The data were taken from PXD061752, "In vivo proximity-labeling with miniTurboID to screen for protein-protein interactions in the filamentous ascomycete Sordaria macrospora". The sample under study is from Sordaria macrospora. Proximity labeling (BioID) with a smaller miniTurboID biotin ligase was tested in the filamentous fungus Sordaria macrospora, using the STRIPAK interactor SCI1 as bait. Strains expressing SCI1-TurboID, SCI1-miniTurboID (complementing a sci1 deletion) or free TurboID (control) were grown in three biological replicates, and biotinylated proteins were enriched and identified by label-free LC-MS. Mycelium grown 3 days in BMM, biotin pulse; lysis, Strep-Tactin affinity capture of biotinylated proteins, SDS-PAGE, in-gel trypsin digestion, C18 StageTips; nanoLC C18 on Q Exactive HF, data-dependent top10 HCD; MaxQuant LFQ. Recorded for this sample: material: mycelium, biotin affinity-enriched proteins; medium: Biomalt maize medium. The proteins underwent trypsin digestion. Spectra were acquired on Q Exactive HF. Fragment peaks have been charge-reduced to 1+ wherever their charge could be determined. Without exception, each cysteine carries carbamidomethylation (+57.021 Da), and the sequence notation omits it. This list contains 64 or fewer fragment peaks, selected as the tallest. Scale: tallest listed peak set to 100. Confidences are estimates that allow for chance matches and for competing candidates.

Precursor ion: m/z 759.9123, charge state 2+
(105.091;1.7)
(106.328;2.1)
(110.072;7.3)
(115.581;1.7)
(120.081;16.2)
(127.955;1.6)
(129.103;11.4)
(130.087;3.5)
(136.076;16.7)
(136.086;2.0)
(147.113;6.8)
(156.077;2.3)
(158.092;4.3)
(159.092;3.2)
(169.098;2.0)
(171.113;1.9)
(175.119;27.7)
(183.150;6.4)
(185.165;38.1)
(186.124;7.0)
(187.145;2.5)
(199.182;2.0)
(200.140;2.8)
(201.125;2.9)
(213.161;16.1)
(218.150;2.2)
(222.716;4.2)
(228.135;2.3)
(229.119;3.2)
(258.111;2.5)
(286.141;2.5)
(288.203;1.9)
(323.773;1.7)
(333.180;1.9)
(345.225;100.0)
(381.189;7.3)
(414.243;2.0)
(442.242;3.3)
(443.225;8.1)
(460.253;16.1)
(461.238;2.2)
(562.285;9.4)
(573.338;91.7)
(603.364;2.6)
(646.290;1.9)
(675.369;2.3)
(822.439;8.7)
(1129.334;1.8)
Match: IVEGANLFITQDAK (99%)
Calculated mass: 1517.8090 Da; Precursor mass error: +0.7 ppm; Matched intensity: 29%; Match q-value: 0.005; Taxon: Sordaria macrospora
Assigned peaks: y1 = 147.113, y2 = 218.150, y3 = 333.180, y4 = 461.238, y5 = 562.285, y6 = 675.369, y7 = 822.439, b2 = 213.161, y1-H2O = 129.103, y1-NH3 = 130.087, y2-H2O = 200.140, y2-NH3 = 201.125, y4-H2O = 443.225, a2 = 185.165, int(EGA) = 258.111, int(VEG) = 286.141, Imm-F = 120.081